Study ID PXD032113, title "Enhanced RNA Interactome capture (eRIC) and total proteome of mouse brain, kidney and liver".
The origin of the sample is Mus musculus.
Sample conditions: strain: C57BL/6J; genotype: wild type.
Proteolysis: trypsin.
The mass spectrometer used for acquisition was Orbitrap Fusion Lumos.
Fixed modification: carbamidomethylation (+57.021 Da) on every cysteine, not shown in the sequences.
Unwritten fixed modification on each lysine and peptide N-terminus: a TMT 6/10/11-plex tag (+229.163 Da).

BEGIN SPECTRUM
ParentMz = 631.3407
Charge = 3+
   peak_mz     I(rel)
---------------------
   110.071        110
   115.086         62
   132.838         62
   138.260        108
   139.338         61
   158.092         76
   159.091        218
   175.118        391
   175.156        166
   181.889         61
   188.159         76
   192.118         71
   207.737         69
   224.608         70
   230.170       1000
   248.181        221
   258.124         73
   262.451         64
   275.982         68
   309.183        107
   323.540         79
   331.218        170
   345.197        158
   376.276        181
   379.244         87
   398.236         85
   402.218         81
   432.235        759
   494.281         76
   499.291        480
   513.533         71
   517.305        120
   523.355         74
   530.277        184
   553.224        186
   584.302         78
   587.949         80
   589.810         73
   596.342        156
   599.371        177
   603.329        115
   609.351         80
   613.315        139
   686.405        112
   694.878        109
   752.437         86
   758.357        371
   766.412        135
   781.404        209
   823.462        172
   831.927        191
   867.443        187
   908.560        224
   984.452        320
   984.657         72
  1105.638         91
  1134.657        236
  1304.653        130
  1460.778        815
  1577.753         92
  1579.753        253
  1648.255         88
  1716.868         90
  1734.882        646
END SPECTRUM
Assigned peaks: 158.092 is y1-NH3, 159.091 is W immonium, 175.118 is y1, 230.170 is cleaved tag, 331.218 is b1, 432.235 is y3, 494.281 is b2, 553.224 is internal-PEGPGD, 596.342 is b7++, 758.357 is y7, 766.412 is b11++, 781.404 is y12++, 908.560 is b4, 984.452 is y9, 1134.657 is b6, 1460.778 is b10
Interpretation: TYGKPEGPGDAWR
Estimated confidence: 99%
PTMs: only the fixed ones
Elemental formula: C80[13C]8H132N20[15N]2O24
Mass error: +0.5 ppm
Intensity explained: 47%
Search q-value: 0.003
Protein match: Kinesin-like protein KIF1C (Kif1c, O35071)
Location: 785-797
Organism: Mus musculus
Observed mass: 1891.000 Da